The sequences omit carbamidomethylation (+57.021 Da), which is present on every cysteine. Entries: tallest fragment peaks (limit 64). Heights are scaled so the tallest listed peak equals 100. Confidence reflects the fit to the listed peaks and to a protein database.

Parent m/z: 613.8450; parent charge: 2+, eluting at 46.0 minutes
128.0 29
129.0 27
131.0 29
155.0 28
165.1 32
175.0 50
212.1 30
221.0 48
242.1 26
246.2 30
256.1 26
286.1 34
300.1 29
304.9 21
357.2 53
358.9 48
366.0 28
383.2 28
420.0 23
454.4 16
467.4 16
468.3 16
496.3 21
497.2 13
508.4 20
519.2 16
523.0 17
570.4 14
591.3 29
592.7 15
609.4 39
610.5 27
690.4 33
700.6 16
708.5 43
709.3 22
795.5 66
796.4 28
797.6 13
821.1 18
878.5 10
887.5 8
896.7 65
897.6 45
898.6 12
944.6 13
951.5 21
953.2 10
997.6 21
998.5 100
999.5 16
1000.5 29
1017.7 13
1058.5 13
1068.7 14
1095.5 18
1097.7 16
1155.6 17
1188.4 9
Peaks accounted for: 131.0 a2; 175.0 y1; 212.1 b3-H2O; 246.2 y2; 383.2 y3; 496.3 y4; 519.2 b6; 591.3 y5-H2O; 609.4 y5; 708.5 y6; 795.5 y7; 796.4 y7 iso1; 878.5 y8-H2O; 896.7 y8; 897.6 y8 iso1; 997.6 y9; 1068.7 y10; 1155.6 y11
Possible sequences: {"ASATTSVILHAR": "near certain, 99%"}
Modified residues: none | Formula: C52H91N17O17 | Monoisotopic mass: 1225.6779 Da | Bond coverage: 11 of 11 | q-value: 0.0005 | Taxon: Danio rerio | Neutral mass: 1225.675 Da | Stretches of unproven order: none

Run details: The analysed material came from Danio rerio. The digesting enzyme was trypsin. Mass spectrometer: LTQ Orbitrap. Fragmentation method: HCD. Fragment masses are of low resolution, good to about 0.5 m/z.